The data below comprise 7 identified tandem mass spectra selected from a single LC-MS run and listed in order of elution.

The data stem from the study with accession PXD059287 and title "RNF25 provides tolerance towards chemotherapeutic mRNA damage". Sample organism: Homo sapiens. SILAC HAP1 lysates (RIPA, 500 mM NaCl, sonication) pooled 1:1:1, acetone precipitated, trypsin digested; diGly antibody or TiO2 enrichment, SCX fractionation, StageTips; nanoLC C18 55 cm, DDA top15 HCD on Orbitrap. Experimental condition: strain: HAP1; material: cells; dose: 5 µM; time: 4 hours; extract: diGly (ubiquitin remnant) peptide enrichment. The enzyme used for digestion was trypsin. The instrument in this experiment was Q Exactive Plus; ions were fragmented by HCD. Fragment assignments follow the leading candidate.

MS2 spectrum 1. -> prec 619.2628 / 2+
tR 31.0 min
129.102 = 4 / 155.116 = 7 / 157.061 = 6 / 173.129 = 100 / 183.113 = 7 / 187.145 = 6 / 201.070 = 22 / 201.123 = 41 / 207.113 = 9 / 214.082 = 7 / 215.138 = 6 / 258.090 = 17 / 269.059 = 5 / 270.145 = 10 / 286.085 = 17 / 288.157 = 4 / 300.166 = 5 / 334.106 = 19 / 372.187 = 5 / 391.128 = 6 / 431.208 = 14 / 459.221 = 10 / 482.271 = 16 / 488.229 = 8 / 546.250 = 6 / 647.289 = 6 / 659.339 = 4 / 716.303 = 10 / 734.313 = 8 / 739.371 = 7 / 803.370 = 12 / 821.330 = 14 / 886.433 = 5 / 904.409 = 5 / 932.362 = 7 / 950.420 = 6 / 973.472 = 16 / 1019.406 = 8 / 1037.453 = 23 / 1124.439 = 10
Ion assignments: a2 = 173.129, b2-H2O = 183.113, b2 = 201.123, int GC[+125.0477]-CO = 258.090, b3-H2O = 270.145, int GC[+125.0477] = 286.085, b3 = 288.157, int K[+114.0429]G = 300.166, y2 = 334.106, int EK[+114.0429] = 372.187, y3 = 391.128, int K[+114.0429]GM = 431.208, int SEK[+114.0429] = 459.221, int K[+114.0429]GMG = 488.229, int SSEK[+114.0429] = 546.250, b5 = 659.339, y6 = 821.330, b8 = 904.409, y7-H2O = 932.362, y8-H2O = 1019.406, y9 = 1124.439
Suggested sequence: LSSEK[+114.0429]GMGC[+125.0477]S - fairly confident

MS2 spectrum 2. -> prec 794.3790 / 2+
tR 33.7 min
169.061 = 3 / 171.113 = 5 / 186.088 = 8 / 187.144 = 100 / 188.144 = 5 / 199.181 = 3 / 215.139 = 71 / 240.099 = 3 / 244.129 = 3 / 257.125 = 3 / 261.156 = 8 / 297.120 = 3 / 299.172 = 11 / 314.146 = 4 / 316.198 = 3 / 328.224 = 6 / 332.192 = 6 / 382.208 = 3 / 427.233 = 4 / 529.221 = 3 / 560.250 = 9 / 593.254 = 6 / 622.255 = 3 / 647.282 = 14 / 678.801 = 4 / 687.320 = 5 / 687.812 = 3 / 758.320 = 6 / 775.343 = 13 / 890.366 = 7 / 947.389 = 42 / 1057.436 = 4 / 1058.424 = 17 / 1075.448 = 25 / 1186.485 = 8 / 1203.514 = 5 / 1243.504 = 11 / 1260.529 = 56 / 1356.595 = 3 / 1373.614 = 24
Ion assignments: int IG = 171.113, int GQ = 186.088, a2 = 187.144, b2 = 215.139, y2-NH3 = 244.129, int QQ = 257.125, y2 = 261.156, int IGQ = 299.172, int GQQ = 314.146, b3 = 328.224, y3 = 332.192, int IGQQ = 427.233, y9-H2O^2 = 529.221, y4 = 560.250, y10-H2O^2 = 593.254, y11-NH3^2 = 622.255, y5 = 647.282, y12-NH3^2 = 678.801, y6-NH3 = 758.320, y6 = 775.343, y7 = 890.366, y8 = 947.389, y9-H2O = 1057.436, y9-NH3 = 1058.424, y9 = 1075.448, y10-NH3 = 1186.485, y10 = 1203.514, y11-NH3 = 1243.504, y11 = 1260.529, y12-NH3 = 1356.595, y12 = 1373.614
Suggested sequence: TIIGQQGDQSC[+125.0477]ANK - fairly confident

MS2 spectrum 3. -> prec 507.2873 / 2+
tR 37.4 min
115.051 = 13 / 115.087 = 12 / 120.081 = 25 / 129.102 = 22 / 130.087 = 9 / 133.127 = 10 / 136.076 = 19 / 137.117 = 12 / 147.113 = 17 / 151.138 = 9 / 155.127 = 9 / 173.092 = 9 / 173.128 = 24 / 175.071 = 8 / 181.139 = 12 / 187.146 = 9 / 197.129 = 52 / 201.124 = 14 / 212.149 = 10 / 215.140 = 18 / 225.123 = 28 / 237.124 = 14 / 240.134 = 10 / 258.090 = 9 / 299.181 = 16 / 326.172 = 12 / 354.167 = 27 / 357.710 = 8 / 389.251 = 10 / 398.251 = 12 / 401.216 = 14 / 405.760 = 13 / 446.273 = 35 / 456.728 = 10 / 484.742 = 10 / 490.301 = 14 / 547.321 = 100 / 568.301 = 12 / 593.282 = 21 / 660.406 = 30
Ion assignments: y1-H2O = 129.102, y1-NH3 = 130.087, y1 = 147.113, int IT-CO = 187.146, a2 = 197.129, int IT = 215.140, b2 = 225.123, a3 = 326.172, b3 = 354.167, y2 = 389.251, int TGK[GG] = 401.216, y3 = 446.273, y4 = 547.321, b5 = 568.301, y5 = 660.406
Suggested sequence: [Gln->pyro-Glu]-QLEITGK[GG]K - confident

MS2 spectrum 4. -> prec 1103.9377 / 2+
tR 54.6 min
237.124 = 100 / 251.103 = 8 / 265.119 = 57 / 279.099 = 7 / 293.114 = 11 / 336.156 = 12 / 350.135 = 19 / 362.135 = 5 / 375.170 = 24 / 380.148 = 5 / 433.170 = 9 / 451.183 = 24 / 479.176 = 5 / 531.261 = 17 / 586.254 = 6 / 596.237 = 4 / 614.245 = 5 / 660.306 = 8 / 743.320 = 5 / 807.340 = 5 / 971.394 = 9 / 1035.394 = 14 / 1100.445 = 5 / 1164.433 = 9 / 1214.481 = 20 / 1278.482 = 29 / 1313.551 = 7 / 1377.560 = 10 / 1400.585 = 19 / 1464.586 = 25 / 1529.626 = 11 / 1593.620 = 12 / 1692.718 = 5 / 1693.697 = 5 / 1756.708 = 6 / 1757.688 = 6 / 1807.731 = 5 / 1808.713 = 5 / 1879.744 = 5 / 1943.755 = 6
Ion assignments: a2 = 237.124, int DY-CO = 251.103, b2 = 265.119, int DY = 279.099, int YE = 293.114, b3 = 336.156, int YAD = 350.135, int YES-H2O = 362.135, y2 = 375.170, int YES = 380.148, b4-H2O = 433.170, b4 = 451.183, int ADYE = 479.176, y4 = 531.261, a5 = 586.254, b5-H2O = 596.237, b5 = 614.245, y5 = 660.306, y6 = 807.340, y7-CH4SO = 971.394, y7 = 1035.394, y8-CH4SO = 1100.445, y8 = 1164.433, y9-CH4SO = 1214.481, y9 = 1278.482, y10-CH4SO = 1313.551, y10 = 1377.560, y11-CH4SO = 1400.585, y11 = 1464.586, y12-CH4SO = 1529.626, y12 = 1593.620, y13 = 1756.708
Suggested sequence: TYADYESVNEC[+125.0477]M[+15.9949]EGVC[+125.0477]K - fairly confident

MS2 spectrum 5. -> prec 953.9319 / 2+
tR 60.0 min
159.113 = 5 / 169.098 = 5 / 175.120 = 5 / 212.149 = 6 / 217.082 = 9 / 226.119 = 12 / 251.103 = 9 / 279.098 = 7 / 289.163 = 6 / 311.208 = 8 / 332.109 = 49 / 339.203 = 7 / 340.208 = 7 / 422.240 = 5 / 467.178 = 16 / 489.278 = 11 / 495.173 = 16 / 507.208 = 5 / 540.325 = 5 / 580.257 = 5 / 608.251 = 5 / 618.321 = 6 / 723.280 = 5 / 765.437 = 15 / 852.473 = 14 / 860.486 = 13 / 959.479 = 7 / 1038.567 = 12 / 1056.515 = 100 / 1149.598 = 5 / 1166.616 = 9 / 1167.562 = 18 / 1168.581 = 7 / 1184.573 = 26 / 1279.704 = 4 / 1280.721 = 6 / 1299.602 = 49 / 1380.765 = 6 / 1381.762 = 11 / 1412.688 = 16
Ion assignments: y1 = 175.120, b2 = 217.082, int QP = 226.119, int DY-CO = 251.103, int DY = 279.098, y2 = 289.163, b3 = 332.109, a4 = 467.178, y4 = 489.278, b4 = 495.173, int DDYL = 507.208, b5 = 608.251, y5 = 618.321, b6 = 723.280, y8 = 1056.515, y9 = 1184.573, y10 = 1299.602, y11 = 1412.688
Suggested sequence: TDDYLDQPC[+125.0477]LETVNR - fairly confident

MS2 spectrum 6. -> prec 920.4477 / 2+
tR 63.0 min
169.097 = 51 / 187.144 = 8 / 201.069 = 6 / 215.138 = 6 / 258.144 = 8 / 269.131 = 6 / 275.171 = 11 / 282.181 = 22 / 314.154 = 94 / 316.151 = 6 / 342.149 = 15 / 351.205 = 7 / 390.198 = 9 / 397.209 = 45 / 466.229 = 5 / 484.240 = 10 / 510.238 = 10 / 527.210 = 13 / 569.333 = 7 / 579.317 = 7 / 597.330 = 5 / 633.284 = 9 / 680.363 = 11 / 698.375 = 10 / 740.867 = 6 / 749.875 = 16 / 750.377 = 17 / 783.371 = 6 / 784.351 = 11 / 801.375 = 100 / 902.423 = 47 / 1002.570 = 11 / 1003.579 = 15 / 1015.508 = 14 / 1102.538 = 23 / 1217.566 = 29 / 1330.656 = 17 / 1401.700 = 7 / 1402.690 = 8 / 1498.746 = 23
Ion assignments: int PA = 169.097, int LT-CO = 187.144, a1 = 201.069, int LT = 215.138, y2-NH3 = 258.144, y2 = 275.171, int IPA = 282.181, a2 = 314.154, int LDS = 316.151, b2 = 342.149, y3 = 390.198, int PALD = 397.209, int PALDS = 484.240, b4 = 510.238, int PANED = 527.210, int PALDSL = 597.330, y5 = 633.284, y14-H2O^2 = 740.867, y14^2 = 749.875, y14^2 iso1 = 750.377, y7-H2O = 783.371, y7-NH3 = 784.351, y7 = 801.375, y8 = 902.423, y9 = 1015.508, y10 = 1102.538, y11 = 1217.566, y12 = 1330.656, y13 = 1401.700, y14 = 1498.746
Suggested sequence: C[+125.0477]IPALDSLTPANEDQK - fairly confident

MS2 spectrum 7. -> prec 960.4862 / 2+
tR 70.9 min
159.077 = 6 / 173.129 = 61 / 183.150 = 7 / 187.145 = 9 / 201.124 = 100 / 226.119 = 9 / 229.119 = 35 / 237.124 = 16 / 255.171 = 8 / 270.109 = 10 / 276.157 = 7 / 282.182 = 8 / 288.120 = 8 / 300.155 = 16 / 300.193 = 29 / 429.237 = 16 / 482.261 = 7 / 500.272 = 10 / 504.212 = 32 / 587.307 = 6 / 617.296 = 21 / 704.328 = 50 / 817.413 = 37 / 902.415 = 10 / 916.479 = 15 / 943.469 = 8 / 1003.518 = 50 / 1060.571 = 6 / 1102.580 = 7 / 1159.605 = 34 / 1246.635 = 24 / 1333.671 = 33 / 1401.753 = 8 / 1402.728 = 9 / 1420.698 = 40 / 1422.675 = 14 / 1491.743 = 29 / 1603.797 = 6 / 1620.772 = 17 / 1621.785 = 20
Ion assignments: int AS = 159.077, a2 = 173.129, b2 = 201.124, int VE = 229.119, int EAS-H2O = 270.109, y2 = 276.157, b3-H2O = 282.182, int EAS = 288.120, int VEA = 300.155, b3 = 300.193, b4 = 429.237, b5-H2O = 482.261, b5 = 500.272, y3 = 504.212, b6 = 587.307, y4 = 617.296, y5 = 704.328, y6 = 817.413, y7 = 916.479, y8 = 1003.518, y9 = 1102.580, y10 = 1159.605, y11 = 1246.635, y12 = 1333.671, y13 = 1420.698, y14 = 1491.743, y15 = 1620.772, y15 iso1 = 1621.785
Suggested sequence: SLVEASSSGVSVLSLC[+125.0477]EK - fairly confident